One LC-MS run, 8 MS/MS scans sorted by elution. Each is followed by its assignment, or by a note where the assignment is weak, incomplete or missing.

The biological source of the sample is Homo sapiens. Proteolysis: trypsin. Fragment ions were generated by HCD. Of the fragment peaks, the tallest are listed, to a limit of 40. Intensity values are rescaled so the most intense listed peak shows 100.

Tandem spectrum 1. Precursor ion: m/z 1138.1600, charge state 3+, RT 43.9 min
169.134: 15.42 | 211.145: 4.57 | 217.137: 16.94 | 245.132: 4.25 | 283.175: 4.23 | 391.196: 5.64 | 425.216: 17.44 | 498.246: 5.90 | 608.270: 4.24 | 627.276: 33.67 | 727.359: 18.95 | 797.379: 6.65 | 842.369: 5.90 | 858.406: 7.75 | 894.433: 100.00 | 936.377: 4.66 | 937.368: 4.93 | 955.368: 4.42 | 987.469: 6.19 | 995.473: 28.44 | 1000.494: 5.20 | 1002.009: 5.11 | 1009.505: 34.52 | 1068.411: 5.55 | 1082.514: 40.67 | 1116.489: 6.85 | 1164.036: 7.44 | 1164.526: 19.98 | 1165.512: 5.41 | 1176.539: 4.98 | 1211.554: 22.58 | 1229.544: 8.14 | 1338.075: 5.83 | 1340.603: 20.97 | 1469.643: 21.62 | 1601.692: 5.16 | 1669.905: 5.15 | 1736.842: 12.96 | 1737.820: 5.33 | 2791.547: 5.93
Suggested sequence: LMYDNTSEMPGKEDSIMEEESTPAVSDYSR at M+1, 0.80; alternatively LMYDN[Deamidated]TSEMPGKEDSIMEEESTPAVSDYSR, 0.10
Either deamidation, or the instrument picked a heavier isotope.
Source protein: E3 ubiquitin-protein ligase UBR1 (UBR1, Q8IWV7)
Peak assignments (top candidate): {"y3": 425.22, "y5": 627.28, "y7": 797.38, "y8": 894.43, "y9": 995.47, "y9^2": 498.25, "y10": 1082.51, "y11": 1211.55, "y12": 1340.60, "y13": 1469.64, "y21^2": 1164.04, "y22^2": 1229.54, "b2": 245.13, "b8-H2O": 936.38, "b8-NH3": 937.37, "b9-NH3": 1068.41, "a2": 217.14, "internal-PGK": 283.18}

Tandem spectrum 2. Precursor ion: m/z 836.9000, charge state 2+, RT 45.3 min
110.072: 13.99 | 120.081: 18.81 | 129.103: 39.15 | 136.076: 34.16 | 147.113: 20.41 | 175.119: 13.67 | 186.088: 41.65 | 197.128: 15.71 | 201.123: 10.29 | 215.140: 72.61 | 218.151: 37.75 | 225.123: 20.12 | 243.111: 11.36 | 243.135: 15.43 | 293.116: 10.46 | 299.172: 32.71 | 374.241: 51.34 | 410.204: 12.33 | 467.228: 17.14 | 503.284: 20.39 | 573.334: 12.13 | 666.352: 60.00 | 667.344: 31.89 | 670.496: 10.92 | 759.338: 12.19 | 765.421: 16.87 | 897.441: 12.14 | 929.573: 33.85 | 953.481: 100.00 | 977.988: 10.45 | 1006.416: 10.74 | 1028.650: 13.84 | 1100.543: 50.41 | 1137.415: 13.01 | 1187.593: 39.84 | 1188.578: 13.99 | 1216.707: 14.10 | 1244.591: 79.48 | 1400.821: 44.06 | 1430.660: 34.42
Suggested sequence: ELGQGSFGMVYEGVAK at M+1, 0.80; alternatively ELGQ[Deamidated]GSFGMVYEGVAK, 0.10
Either deamidation, or the instrument picked a heavier isotope.
Source protein: Insulin-like growth factor 1 receptor (IGF1R, P08069)
Peak assignments (top candidate): {"y1": 147.11, "y2": 218.15, "y4": 374.24, "y5": 503.28, "y6": 666.35, "y7": 765.42, "y9": 953.48, "y10": 1100.54, "y12": 1244.59, "b2": 243.14, "y1-H2O": 129.10, "y2-NH3": 201.12, "b2-H2O": 225.12, "b4-H2O": 410.20, "b5-H2O": 467.23, "b8-NH3": 759.34, "a2": 215.14, "internal-GQ": 186.09, "internal-GQG": 243.11, "internal-YE": 293.12, "internal-LGQ": 299.17, "Imm-F": 120.08, "Imm-Y": 136.08}

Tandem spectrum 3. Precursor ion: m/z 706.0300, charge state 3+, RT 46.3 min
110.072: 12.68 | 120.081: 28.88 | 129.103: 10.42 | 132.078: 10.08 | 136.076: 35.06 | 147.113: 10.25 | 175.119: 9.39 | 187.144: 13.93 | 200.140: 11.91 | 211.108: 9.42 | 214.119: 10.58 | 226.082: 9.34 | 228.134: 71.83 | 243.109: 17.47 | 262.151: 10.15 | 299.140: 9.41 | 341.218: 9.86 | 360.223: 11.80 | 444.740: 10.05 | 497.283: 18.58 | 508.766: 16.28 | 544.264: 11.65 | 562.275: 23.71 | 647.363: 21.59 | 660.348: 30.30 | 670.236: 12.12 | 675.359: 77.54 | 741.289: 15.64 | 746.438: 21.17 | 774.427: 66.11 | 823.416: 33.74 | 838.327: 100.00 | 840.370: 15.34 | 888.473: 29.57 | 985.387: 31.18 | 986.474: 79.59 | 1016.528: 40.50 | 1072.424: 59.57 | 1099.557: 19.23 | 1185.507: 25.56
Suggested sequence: RNGFSLVNQIYYYHNVK at M+1, 0.90
Formula: C98H143N27O26; Theoretical neutral mass: 2114.0698 Da; Bond coverage: 11 of 16; Source protein: E3 ubiquitin-protein ligase UBR2 (UBR2, Q8IWV8); Residues whose order the peaks leave open: R1-S5, N15-V16
Peak assignments: {"y1": 147.11, "y3": 360.22, "y4": 497.28, "y5": 660.35, "y6": 823.42, "y7": 986.47, "y8": 1099.56, "b5": 562.28, "b6": 675.36, "b7": 774.43, "b8": 888.47, "b8^2": 444.74, "b9": 1016.53, "b9^2": 508.77, "y1-H2O": 129.10, "b5-H2O": 544.26, "a6": 647.36, "internal-VN": 214.12, "internal-NQ": 243.11, "Imm-H": 110.07, "Imm-F": 120.08, "Imm-Y": 136.08}

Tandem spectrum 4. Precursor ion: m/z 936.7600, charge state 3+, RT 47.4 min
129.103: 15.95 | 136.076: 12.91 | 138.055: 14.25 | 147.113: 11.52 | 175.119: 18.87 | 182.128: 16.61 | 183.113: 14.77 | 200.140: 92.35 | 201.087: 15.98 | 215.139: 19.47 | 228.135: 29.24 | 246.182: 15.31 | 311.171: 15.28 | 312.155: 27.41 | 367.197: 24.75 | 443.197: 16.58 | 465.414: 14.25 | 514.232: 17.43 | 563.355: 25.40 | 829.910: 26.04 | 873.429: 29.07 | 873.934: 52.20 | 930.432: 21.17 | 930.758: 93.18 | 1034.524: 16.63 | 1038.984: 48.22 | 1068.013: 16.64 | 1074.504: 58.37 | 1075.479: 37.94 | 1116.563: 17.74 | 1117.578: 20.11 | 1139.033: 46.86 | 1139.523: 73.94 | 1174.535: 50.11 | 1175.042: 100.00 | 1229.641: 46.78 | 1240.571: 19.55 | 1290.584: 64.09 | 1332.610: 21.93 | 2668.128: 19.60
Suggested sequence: QVTMAEASEDSPRPSAPDMEDFGLVK at M+1, 0.75; alternatively Q[Deamidated]VTMAEASEDSPRPSAPDMEDFGLVK, 0.15
Either deamidation, or the instrument picked a heavier isotope.
Source protein: DNA polymerase epsilon catalytic subunit A (POLE, Q07864)
Peak assignments (top candidate): {"y1": 147.11, "y2": 246.18, "y5": 563.36, "y15^2": 829.91, "y16^2": 873.43, "y19^2": 1038.98, "y20^2": 1074.50, "y21^2": 1139.03, "y22^2": 1174.54, "y24^2": 1290.58, "b2": 228.14, "y1-H2O": 129.10, "b3-H2O": 311.17, "b3-NH3": 312.16, "b4-NH3": 443.20, "b5-NH3": 514.23, "a2": 200.14, "p-H2O^3": 930.43, "p-NH3^3": 930.76, "internal-AE": 201.09, "y16^2 isotope": 873.93, "y22^2 isotope": 1175.04}

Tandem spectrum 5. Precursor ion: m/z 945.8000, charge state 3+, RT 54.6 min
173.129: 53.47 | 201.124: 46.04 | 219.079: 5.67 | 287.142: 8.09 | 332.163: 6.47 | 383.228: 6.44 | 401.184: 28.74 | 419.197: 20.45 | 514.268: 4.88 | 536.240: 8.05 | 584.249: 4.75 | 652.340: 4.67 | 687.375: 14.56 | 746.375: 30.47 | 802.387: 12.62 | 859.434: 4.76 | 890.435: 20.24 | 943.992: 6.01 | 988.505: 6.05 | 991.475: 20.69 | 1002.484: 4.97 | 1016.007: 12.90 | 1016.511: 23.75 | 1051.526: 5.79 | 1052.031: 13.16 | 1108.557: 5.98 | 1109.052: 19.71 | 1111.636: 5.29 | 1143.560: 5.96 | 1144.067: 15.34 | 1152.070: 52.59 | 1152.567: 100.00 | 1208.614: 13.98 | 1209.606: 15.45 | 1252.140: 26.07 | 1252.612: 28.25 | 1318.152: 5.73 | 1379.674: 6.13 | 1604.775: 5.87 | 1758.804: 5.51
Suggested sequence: SLMSISNAGSGLLSHSSTLTGSPIMEEK at M+1, 0.50; alternatively SLMSISN[Deamidated]AGSGLLSHSSTLTGSPIMEEK, 0.40
Either deamidation, or the instrument picked a heavier isotope.
Source protein: Angiomotin (AMOT, Q4VCS5)
Peak assignments (top candidate): {"y4": 536.24, "y6": 746.38, "y8": 890.44, "y9": 991.48, "y13": 1379.67, "y15^2": 802.39, "y18^2": 943.99, "y20^2": 1016.01, "y21^2": 1051.53, "y22^2": 1108.56, "y23^2": 1152.07, "y24^2": 1208.61, "y25^2": 1252.14, "b2": 201.12, "b3": 332.16, "b4": 419.20, "y23-NH3^2": 1143.56, "b4-H2O": 401.18, "b5-H2O": 514.27, "a2": 173.13, "internal-MS": 219.08, "y20^2 isotope": 1016.51, "y21^2 isotope": 1052.03, "y22^2 isotope": 1109.05, "y23-NH3^2 isotope": 1144.07, "y23^2 isotope": 1152.57}

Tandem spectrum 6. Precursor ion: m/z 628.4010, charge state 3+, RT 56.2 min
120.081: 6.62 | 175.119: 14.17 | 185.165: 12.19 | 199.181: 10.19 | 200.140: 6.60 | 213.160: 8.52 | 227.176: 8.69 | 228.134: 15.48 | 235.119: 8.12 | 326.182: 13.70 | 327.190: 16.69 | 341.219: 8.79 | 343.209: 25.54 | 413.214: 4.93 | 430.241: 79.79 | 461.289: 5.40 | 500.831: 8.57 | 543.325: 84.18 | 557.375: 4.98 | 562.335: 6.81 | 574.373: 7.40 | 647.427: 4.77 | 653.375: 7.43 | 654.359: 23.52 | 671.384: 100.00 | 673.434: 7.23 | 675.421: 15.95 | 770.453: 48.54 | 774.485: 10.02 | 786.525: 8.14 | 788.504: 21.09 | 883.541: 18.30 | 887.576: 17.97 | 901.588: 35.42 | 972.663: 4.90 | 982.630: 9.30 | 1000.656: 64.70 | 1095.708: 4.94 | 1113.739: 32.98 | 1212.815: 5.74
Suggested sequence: LLTPHLLLVLVQLSPAR, 0.99
Formula: C89H155N23O21; Theoretical neutral mass: 1882.1768 Da; Bond coverage: 12 of 16; Source protein: SPARC-related modular calcium-binding protein 1 (SMOC1, Q9H4F8); Residues whose order the peaks leave open: T3-H5, P15-A16
Peak assignments: {"y1": 175.12, "y3": 343.21, "y4": 430.24, "y5": 543.33, "y6": 671.38, "y7": 770.45, "y8": 883.54, "b2": 227.18, "b5": 562.34, "b6": 675.42, "b7": 788.50, "b8": 901.59, "b9": 1000.66, "b9^2": 500.83, "b10": 1113.74, "b10^2": 557.38, "b11": 1212.82, "y3-NH3": 326.18, "y4-NH3": 413.21, "y6-H2O": 653.38, "y6-NH3": 654.36, "y6-H2O^2": 327.19, "a2": 199.18, "a6": 647.43, "a9": 972.66, "internal-LV-CO": 185.17, "internal-VQ-CO": 200.14, "internal-LV": 213.16, "internal-VQ": 228.13, "internal-PH": 235.12, "internal-LVQ": 341.22, "internal-PHLL": 461.29, "internal-PHLLL": 574.37}

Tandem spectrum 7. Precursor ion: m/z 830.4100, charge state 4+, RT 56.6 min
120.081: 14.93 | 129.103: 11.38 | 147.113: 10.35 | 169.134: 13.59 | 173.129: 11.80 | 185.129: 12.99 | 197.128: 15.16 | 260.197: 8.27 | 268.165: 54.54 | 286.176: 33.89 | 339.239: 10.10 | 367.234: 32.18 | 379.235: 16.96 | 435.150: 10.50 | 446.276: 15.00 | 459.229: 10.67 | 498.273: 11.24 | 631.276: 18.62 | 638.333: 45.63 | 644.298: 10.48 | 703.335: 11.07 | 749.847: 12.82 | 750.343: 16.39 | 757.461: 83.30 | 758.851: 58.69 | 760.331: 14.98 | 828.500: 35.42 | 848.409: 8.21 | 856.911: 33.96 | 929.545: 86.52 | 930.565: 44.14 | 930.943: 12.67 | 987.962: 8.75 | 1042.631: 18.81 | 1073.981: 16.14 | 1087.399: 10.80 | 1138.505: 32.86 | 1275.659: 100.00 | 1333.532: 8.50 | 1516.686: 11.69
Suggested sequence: KDDGSKPTPTMETQPVFDGDEITAPTLWIK at M+1, 0.90
Formula: C147H229N35O50S; Theoretical neutral mass: 3316.6173 Da; Bond coverage: 12 of 29; Source protein: SPARC-related modular calcium-binding protein 1 (SMOC1, Q9H4F8); Residues whose order the peaks leave open: K1-E12, T13-Q14, P15-V16, F17-D18, G19-D20, P25-L27
Peak assignments: {"y1": 147.11, "y2": 260.20, "y3": 446.28, "y6": 757.46, "y6^2": 379.24, "y7": 828.50, "y8": 929.55, "y9": 1042.63, "b12^2": 644.30, "b14": 1516.69, "b14^2": 758.85, "b16^2": 856.91, "b18^2": 987.96, "b20^2": 1073.98, "b21^2": 1138.51, "y1-H2O": 129.10, "b14-H2O^2": 749.85, "b14-NH3^2": 750.34, "internal-PV-CO": 169.13, "internal-PV": 197.13, "internal-ITA-H2O": 268.17, "internal-ITA": 286.18, "internal-FDGD": 435.15, "internal-PTLW": 498.27, "internal-PVFDGD": 631.28, "Imm-F": 120.08}

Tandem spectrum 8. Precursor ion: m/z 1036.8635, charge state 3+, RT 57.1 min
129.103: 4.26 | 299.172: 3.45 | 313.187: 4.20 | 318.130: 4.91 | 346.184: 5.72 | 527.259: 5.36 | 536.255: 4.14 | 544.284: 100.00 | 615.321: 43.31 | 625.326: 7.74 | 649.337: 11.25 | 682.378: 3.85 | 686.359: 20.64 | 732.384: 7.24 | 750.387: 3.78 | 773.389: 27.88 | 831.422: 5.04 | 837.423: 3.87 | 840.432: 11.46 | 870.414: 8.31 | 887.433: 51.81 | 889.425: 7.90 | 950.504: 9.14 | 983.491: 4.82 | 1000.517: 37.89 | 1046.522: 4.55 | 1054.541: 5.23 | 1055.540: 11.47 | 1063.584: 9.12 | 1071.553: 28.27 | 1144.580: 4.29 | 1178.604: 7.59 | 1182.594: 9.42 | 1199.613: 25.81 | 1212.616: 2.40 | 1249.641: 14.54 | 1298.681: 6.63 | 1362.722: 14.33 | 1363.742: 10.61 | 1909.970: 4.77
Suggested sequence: KMEFITSLLDALTTDMVQAINSAAPTGGGR, 0.99
Formula: C133H222N36O45S2; Theoretical neutral mass: 3107.5631 Da; Bond coverage: 20 of 29; Source protein: SPARC-related modular calcium-binding protein 1 (SMOC1, Q9H4F8); Residues whose order the peaks leave open: K1-F4, T13-D15, P25-T26, G27-R30
Peak assignments: {"y4": 346.18, "y6": 544.28, "y7": 615.32, "y8": 686.36, "y9": 773.39, "y10": 887.43, "y11": 1000.52, "y12": 1071.55, "y13": 1199.61, "y14": 1298.68, "b4": 536.26, "b5": 649.34, "b6": 750.39, "b7": 837.42, "b8": 950.50, "b9": 1063.58, "b10": 1178.60, "b11": 1249.64, "b11^2": 625.33, "b12": 1362.72, "b15^2": 840.43, "b17": 1909.97, "y6-NH3": 527.26, "y10-NH3": 870.41, "y11-NH3": 983.49, "y13-NH3": 1182.59, "b15-H2O^2": 831.42, "b19-NH3^2": 1046.52, "internal-VQA": 299.17, "internal-QAI": 313.19, "internal-TTD": 318.13}